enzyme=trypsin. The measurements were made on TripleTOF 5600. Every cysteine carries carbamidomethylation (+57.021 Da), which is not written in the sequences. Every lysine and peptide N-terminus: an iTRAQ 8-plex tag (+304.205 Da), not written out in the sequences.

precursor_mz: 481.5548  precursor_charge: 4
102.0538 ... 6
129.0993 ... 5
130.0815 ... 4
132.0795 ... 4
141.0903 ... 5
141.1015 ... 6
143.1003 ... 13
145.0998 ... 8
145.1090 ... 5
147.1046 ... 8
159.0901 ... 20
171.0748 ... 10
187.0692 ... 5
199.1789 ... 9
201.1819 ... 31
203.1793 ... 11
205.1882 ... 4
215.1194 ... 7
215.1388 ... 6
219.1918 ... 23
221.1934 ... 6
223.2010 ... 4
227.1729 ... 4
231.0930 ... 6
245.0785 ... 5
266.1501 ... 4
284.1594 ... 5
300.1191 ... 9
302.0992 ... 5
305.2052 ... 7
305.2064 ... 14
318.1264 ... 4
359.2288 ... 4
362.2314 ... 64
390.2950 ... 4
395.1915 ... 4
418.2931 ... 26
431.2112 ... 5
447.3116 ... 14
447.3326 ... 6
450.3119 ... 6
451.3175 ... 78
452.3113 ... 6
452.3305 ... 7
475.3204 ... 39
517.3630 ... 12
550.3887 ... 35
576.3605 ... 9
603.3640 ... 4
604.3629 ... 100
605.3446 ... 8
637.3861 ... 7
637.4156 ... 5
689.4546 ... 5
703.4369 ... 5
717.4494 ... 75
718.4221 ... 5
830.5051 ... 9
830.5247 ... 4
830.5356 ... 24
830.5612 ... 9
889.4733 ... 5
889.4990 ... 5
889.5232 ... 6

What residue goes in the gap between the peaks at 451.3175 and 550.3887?
The interval measures 99.0712 and matches valine (V), residue mass 99.0684.

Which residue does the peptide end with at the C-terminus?
K = lysine.

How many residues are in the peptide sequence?
It has 12 residues.

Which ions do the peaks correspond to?
ion	m/z
immonium E	102.05
b1	362.23
y1	451.32
b2	475.32
y2	550.39
a3	576.36
b3	604.36
a4	689.45
b4	717.45
b5	830.52

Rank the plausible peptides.
GIELILSTEIVK (99%)

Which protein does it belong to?
monodehydroascorbate reductase (NADH) (Ahy_A04g018034, A0A445DCP8), residues 85 to 96 (shared; other genes: 3).

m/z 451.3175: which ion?
At m/z 451.3175: y1, corresponding to the last residue (K), charge 1+.

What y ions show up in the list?
y1 and y2.

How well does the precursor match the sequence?
Since the calculated m/z is 481.5551, the error works out to -0.6 ppm.